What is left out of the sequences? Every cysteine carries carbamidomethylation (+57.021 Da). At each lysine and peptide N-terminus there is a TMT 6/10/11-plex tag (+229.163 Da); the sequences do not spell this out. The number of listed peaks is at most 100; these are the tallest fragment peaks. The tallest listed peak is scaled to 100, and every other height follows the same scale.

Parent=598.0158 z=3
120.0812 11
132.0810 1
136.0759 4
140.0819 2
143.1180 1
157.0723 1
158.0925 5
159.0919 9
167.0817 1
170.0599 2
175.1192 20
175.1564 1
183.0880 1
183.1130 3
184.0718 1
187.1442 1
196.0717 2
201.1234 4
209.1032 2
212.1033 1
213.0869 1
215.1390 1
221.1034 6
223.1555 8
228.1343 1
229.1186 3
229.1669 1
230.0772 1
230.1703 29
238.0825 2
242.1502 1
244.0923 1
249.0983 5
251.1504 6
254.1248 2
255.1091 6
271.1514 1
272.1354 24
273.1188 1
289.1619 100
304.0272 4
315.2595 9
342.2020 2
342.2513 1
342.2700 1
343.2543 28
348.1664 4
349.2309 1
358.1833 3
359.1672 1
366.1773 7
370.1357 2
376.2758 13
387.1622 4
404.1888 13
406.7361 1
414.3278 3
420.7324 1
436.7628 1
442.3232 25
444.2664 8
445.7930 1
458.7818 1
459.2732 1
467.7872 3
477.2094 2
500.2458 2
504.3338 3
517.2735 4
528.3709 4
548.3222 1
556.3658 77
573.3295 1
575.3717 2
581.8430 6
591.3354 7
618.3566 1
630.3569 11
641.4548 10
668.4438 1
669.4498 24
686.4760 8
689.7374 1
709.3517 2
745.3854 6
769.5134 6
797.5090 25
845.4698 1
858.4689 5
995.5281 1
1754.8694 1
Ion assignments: {"175.12": "y1", "289.16": "y2", "404.19": "y3", "517.27": "y4", "630.36": "y5", "745.39": "y6", "858.47": "y7", "995.53": "y8", "343.25": "b1", "442.32": "b2", "556.37": "b3", "669.45": "b4", "797.51": "b5", "467.79": "b6^2", "581.84": "b8^2", "158.09": "y1-NH3", "271.15": "y2-H2O", "272.14": "y2-NH3", "387.16": "y3-NH3", "500.25": "y4-NH3", "420.73": "y7-H2O^2", "458.78": "b6-H2O^2", "459.27": "b6-NH3^2", "573.33": "b8-NH3^2", "315.26": "a1", "414.33": "a2", "528.37": "a3", "641.45": "a4", "769.51": "a5", "201.12": "int(LD-CO)", "223.16": "int(HL-CO)", "228.13": "int(NL)", "229.12": "int(LD)", "230.08": "int(N[Deamidated]N)", "242.15": "int(LQ)", "251.15": "int(HL)", "342.20": "int(LDL)", "366.18": "int(HLD)", "230.17": "cleaved tag"}
Match: LVNLQHLDLLN[Deamidated]NR (0.99)
Modified residues: deamidation on N11
Calculated monoisotopic mass: 1791.0206 Da
Error: +2.8 ppm
Share of listed intensity explained: 77%
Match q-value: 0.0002
Measured neutral mass: 1791.026 Da

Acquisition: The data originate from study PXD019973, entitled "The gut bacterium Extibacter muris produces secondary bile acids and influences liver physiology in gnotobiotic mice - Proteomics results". This sample is of Mus musculus origin. Experimental condition: material: liver. Cleavage enzyme: trypsin. Instrument = Q Exactive HF.